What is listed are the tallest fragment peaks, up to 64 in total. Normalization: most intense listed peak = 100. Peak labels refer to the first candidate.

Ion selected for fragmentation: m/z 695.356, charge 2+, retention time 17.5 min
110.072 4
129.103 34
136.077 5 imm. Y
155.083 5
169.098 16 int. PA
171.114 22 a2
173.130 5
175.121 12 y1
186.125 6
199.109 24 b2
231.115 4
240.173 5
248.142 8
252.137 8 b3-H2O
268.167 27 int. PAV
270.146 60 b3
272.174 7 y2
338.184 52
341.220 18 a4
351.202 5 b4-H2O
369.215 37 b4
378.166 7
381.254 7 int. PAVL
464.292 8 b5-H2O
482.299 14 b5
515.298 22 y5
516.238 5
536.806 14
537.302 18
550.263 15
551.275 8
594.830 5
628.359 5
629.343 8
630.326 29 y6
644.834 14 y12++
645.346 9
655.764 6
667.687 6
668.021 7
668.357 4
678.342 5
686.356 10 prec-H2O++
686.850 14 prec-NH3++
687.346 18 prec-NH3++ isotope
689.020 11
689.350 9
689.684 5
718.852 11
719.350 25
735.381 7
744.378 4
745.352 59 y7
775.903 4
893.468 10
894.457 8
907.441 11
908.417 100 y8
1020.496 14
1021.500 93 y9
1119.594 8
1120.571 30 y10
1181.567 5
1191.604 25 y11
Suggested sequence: TPAVLYN[Deamidated]DTAAPR
ID confidence: 0.99
Calculated monoisotopic mass: 1388.6936 Da; Protein match: Formylmethanofuran dehydrogenase subunit E (DEACI_1919, A0A8S0Y2V8); Location: 143-155; Organism: Acididesulfobacillus acetoxydans; Neutral mass: 1388.697 Da; Residues the ladder does not order: T9-A11

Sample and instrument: The sample was obtained from Acididesulfobacillus acetoxydans. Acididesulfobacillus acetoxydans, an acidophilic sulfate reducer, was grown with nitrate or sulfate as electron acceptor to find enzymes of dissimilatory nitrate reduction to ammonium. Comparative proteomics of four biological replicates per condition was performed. Recorded for this sample: strain: DSM 29876; material: cells; medium: anoxic basal medium with glycerol and yeast extract; time: mid-exponential phase; treatment: nitrate as electron acceptor (20 mM nitrate). For digestion, trypsin was used. How were the spectra acquired? On Orbitrap Exploris 480, using HCD.